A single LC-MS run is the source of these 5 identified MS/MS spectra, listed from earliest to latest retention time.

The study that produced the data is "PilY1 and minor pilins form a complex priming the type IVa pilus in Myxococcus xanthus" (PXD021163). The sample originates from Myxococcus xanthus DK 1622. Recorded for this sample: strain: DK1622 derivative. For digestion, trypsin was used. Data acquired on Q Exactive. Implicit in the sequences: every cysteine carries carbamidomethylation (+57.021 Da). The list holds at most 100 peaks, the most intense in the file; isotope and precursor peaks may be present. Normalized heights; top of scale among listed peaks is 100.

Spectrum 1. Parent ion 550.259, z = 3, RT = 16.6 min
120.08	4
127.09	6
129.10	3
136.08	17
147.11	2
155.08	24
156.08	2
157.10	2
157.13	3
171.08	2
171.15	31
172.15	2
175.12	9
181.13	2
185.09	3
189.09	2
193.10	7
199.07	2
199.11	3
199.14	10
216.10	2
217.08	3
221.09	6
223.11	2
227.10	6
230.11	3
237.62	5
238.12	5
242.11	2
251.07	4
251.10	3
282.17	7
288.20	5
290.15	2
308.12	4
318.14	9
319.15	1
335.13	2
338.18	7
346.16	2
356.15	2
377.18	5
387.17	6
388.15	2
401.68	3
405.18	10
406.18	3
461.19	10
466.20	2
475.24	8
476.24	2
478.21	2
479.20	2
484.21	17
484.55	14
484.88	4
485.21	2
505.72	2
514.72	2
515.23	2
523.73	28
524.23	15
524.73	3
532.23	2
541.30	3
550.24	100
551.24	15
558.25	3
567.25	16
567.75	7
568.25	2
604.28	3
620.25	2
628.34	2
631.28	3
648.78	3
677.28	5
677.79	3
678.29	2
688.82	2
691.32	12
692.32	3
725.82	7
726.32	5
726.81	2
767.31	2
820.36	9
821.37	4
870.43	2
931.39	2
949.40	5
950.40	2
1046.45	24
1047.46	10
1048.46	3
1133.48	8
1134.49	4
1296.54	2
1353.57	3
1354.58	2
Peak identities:
| m/z | ion |
|---|---|
| 175.12 | y1 |
| 338.18 | y2 |
| 475.24 | y3 |
| 604.28 | y4 |
| 691.32 | y5 |
| 346.16 | y5++ |
| 820.36 | y6 |
| 949.40 | y7 |
| 1046.45 | y8 |
| 523.73 | y8++ |
| 1133.48 | y9 |
| 567.25 | y9++ |
| 1296.54 | y10 |
| 648.78 | y10++ |
| 1353.57 | y11 |
| 677.28 | y11++ |
| 725.82 | y12++ |
| 484.21 | y12+++ |
| 199.14 | b2 |
| 401.68 | y6-H2O++ |
| 931.39 | y7-H2O |
| 466.20 | y7-H2O++ |
| 514.72 | y8-H2O++ |
| 558.25 | y9-H2O++ |
| 181.13 | b2-H2O |
| 171.15 | a2 |
| 127.09 | int(PG-CO) |
| 155.08 | int(PG) |
| 157.10 | int(SP-CO) |
| 185.09 | int(SP) |
| 189.09 | int(ES-CO) |
| 193.10 | int(GY-CO) |
| 199.07 | int(ES-H2O) |
| 199.11 | int(PE-CO) |
| 217.08 | int(ES) |
| 221.09 | int(GY) |
| 223.11 | int(YS-CO) |
| 227.10 | int(PE) |
| 251.10 | int(YS) |
| 308.12 | int(GYS) |
| 318.14 | int(PGY) |
| 356.15 | int(PEE) |
| 405.18 | int(PGYS) |
| 136.08 | immonium Y |
| 156.08 | int(PG) M+1 |
| 172.15 | a2 M+1 |
| 319.15 | int(PGY) M+1 |
| 406.18 | int(PGYS) M+1 |
| 476.24 | y3 M+1 |
| 484.55 | y12+++ M+1 |
| 484.88 | y12+++ M+2 |
| 485.21 | y12+++ M+3 |
| 515.23 | y8-H2O++ M+1 |
| 524.23 | y8++ M+1 |
| 524.73 | y8++ M+2 |
| 567.75 | y9++ M+1 |
| 568.25 | y9++ M+2 |
| 677.79 | y11++ M+1 |
| 678.29 | y11++ M+2 |
| 692.32 | y5 M+1 |
| 726.32 | y12++ M+1 |
| 726.81 | y12++ M+2 |
| 821.37 | y6 M+1 |
| 950.40 | y7 M+1 |
| 1047.46 | y8 M+1 |
| 1048.46 | y8 M+2 |
| 1134.49 | y9 M+1 |
| 1354.58 | y11 M+1 |
Top candidate: VVPGYSPEESEHYR (99%)
Explained intensity: 67% | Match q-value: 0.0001

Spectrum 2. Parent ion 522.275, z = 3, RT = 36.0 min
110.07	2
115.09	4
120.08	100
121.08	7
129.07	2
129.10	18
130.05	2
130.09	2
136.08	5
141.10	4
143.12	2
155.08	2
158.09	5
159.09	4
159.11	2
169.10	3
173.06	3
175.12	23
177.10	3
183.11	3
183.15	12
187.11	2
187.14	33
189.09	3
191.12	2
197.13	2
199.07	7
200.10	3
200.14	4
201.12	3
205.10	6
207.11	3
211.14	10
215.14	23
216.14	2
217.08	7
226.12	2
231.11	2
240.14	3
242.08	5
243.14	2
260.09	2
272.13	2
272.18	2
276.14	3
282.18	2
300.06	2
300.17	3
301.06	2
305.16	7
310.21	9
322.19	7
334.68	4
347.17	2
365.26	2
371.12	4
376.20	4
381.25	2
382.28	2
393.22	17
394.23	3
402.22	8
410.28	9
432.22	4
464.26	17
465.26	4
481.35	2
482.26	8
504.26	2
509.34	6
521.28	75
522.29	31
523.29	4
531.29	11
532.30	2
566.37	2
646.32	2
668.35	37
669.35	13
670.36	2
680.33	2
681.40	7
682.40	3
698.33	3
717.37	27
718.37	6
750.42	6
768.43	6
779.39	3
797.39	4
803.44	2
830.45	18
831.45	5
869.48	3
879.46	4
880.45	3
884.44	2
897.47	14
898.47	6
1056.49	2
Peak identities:
| m/z | ion |
|---|---|
| 175.12 | y1 |
| 322.19 | y2 |
| 393.22 | y3 |
| 464.26 | y4 |
| 668.35 | y6 |
| 334.68 | y6++ |
| 797.39 | y7 |
| 884.44 | y8 |
| 1056.49 | y10 |
| 200.14 | b2 |
| 410.28 | b4 |
| 509.34 | b5 |
| 566.37 | b6 |
| 681.40 | b7 |
| 768.43 | b8 |
| 897.47 | b9 |
| 158.09 | y1-NH3 |
| 305.16 | y2-NH3 |
| 376.20 | y3-NH3 |
| 504.26 | y5-NH3 |
| 779.39 | y7-H2O |
| 183.11 | b2-NH3 |
| 197.13 | b4-NH3++ |
| 750.42 | b8-H2O |
| 879.46 | b9-H2O |
| 880.45 | b9-NH3 |
| 382.28 | a4 |
| 481.35 | a5 |
| 129.07 | int(GA) |
| 141.10 | int(AP-CO) |
| 169.10 | int(AP) |
| 173.06 | int(GD) |
| 177.10 | int(FG-CO) |
| 183.15 | int(PI-CO) |
| 189.09 | int(SE-CO) |
| 199.07 | int(SE-H2O) |
| 200.10 | int(GAA) |
| 205.10 | int(FG) |
| 211.14 | int(PI) |
| 217.08 | int(SE) |
| 242.08 | int(GDS-H2O) |
| 260.09 | int(GDS) |
| 272.13 | int(VGD) |
| 276.14 | int(FGA) |
| 282.18 | int(API) |
| 310.21 | int(PIV) |
| 347.17 | int(FGAA) |
| 381.25 | int(APIV) |
| 482.26 | int(PIVGD) |
| 120.08 | immonium F |
| 121.08 | immonium F M+1 |
| 394.23 | y3 M+1 |
| 465.26 | y4 M+1 |
| 669.35 | y6 M+1 |
| 670.36 | y6 M+2 |
| 682.40 | b7 M+1 |
| 898.47 | b9 M+1 |
Top candidate: KAPIVGDSEFGAAFR (99%)
Explained intensity: 56% | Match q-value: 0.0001

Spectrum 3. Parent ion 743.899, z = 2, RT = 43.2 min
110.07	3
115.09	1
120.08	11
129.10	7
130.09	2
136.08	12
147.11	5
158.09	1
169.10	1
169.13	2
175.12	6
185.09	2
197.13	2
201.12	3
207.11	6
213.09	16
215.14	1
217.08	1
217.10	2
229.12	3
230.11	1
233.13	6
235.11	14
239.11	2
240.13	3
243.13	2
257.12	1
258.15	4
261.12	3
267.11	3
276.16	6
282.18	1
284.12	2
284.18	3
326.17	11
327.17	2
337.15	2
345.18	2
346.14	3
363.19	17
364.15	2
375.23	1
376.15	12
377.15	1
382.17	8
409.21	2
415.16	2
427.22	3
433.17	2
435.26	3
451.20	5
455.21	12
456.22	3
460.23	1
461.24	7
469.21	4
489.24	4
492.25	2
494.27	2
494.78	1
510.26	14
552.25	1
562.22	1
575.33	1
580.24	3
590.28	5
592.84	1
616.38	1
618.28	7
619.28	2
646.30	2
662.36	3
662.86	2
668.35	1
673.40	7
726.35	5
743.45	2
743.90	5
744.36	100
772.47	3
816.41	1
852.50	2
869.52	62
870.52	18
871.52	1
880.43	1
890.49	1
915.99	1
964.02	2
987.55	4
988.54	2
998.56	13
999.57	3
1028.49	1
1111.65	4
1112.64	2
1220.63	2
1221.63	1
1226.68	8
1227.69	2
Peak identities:
| m/z | ion |
|---|---|
| 175.12 | y1 |
| 375.23 | y3 |
| 616.38 | y6 |
| 673.40 | y7 |
| 772.47 | y8 |
| 869.52 | y9 |
| 435.26 | y9++ |
| 998.56 | y10 |
| 1111.65 | y11 |
| 1226.68 | y12 |
| 662.36 | y13++ |
| 261.12 | b2 |
| 376.15 | b3 |
| 489.24 | b4 |
| 618.28 | b5 |
| 158.09 | y1-NH3 |
| 852.50 | y9-NH3 |
| 233.13 | a2 |
| 461.24 | a4 |
| 590.28 | a5 |
| 743.90 | p++ |
| 326.17 | int(PDL) |
| 455.21 | int(PDLE) |
| 136.08 | immonium Y |
| 327.17 | int(PDL) M+1 |
| 377.15 | b3 M+1 |
| 456.22 | int(PDLE) M+1 |
| 619.28 | b5 M+1 |
| 662.86 | y13++ M+1 |
| 870.52 | y9 M+1 |
| 871.52 | y9 M+2 |
| 999.57 | y10 M+1 |
| 1227.69 | y12 M+1 |
Top candidate: YPDLEPVGGALTVR (99%)
Explained intensity: 42% | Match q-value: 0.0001

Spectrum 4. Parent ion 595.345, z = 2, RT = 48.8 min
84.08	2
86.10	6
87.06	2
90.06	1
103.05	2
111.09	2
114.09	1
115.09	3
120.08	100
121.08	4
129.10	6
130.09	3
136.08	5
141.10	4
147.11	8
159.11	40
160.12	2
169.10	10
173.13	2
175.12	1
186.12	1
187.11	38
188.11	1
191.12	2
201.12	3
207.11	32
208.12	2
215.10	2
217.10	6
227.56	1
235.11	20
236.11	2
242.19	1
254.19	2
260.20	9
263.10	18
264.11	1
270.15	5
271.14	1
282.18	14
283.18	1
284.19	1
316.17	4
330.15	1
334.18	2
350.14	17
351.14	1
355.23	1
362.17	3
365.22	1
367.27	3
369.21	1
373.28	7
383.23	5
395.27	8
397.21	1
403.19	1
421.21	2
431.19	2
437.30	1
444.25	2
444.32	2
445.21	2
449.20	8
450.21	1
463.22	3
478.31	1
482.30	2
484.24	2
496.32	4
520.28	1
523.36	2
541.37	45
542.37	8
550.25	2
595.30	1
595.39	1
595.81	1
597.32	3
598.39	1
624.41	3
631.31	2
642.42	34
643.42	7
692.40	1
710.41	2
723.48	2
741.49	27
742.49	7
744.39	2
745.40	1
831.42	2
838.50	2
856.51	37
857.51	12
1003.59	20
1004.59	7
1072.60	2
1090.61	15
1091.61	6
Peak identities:
| m/z | ion |
|---|---|
| 147.11 | y1 |
| 260.20 | y2 |
| 373.28 | y3 |
| 444.32 | y4 |
| 541.37 | y5 |
| 642.42 | y6 |
| 741.49 | y7 |
| 856.51 | y8 |
| 1003.59 | y9 |
| 1090.61 | y10 |
| 187.11 | b2 |
| 334.18 | b3 |
| 449.20 | b4 |
| 129.10 | y1-H2O |
| 130.09 | y1-NH3 |
| 242.19 | y2-H2O |
| 624.41 | y6-H2O |
| 723.48 | y7-H2O |
| 838.50 | y8-H2O |
| 1072.60 | y10-H2O |
| 169.10 | b2-H2O |
| 316.17 | b3-H2O |
| 431.19 | b4-H2O |
| 631.31 | b6-H2O |
| 159.11 | a2 |
| 421.21 | a4 |
| 173.13 | int(VT-CO) |
| 201.12 | int(VT) |
| 207.11 | int(SF-CO) |
| 215.10 | int(DV) |
| 217.10 | int(SF-H2O) |
| 235.11 | int(SF) |
| 263.10 | int(FD) |
| 270.15 | int(TPA) |
| 282.18 | int(PAL) |
| 350.14 | int(SFD) |
| 362.17 | int(FDV) |
| 369.21 | int(VTPA) |
| 383.23 | int(TPAL) |
| 395.27 | int(PALL) |
| 463.22 | int(FDVT) |
| 84.08 | immonium K-NH3 |
| 86.10 | immonium L/I |
| 120.08 | immonium F |
| 121.08 | immonium F M+1 |
| 160.12 | a2 M+1 |
| 188.11 | b2 M+1 |
| 208.12 | int(SF-CO) M+1 |
| 236.11 | int(SF) M+1 |
| 264.11 | int(FD) M+1 |
| 283.18 | int(PAL) M+1 |
| 351.14 | int(SFD) M+1 |
| 450.21 | b4 M+1 |
| 542.37 | y5 M+1 |
| 643.42 | y6 M+1 |
| 742.49 | y7 M+1 |
| 857.51 | y8 M+1 |
| 1004.59 | y9 M+1 |
| 1091.61 | y10 M+1 |
Top candidate: VSFDVTPALLK (99%)
Explained intensity: 90% | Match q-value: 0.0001

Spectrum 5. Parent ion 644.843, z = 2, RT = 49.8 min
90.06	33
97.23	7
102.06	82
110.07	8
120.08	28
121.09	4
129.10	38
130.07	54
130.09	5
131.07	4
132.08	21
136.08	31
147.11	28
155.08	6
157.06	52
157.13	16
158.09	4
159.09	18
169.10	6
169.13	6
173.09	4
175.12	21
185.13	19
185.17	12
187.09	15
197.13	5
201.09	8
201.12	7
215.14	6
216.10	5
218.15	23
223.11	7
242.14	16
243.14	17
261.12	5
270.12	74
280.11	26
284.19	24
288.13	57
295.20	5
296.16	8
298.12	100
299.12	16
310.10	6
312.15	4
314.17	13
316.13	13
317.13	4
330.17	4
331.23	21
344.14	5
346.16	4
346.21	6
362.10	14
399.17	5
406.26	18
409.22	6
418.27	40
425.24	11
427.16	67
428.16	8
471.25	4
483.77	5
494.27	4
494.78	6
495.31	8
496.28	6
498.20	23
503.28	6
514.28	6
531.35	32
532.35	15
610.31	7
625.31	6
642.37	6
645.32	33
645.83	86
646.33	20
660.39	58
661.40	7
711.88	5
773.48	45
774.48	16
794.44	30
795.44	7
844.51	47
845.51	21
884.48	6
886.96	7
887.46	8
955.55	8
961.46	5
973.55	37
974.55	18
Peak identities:
| m/z | ion |
|---|---|
| 147.11 | y1 |
| 218.15 | y2 |
| 331.23 | y3 |
| 418.27 | y4 |
| 531.35 | y5 |
| 660.39 | y6 |
| 773.48 | y7 |
| 844.51 | y8 |
| 973.55 | y9 |
| 316.13 | b2 |
| 129.10 | y1-H2O |
| 130.09 | y1-NH3 |
| 201.12 | y2-NH3 |
| 955.55 | y9-H2O |
| 298.12 | b2-H2O |
| 427.16 | b3-H2O |
| 498.20 | b4-H2O |
| 102.06 | a1 |
| 288.13 | a2 |
| 157.13 | int(AL-CO) |
| 173.09 | int(EA-CO) |
| 185.13 | int(AL) |
| 201.09 | int(EA) |
| 296.16 | int(EAL-H2O) |
| 312.15 | int(ELS-H2O) |
| 314.17 | int(EAL) |
| 330.17 | int(ELS) |
| 159.09 | immonium W |
| 299.12 | b2-H2O M+1 |
| 317.13 | b2 M+1 |
| 428.16 | b3-H2O M+1 |
| 532.35 | y5 M+1 |
| 661.40 | y6 M+1 |
| 774.48 | y7 M+1 |
| 845.51 | y8 M+1 |
| 974.55 | y9 M+1 |
Top candidate: EWEALELSLAK (99%)
Explained intensity: 52% | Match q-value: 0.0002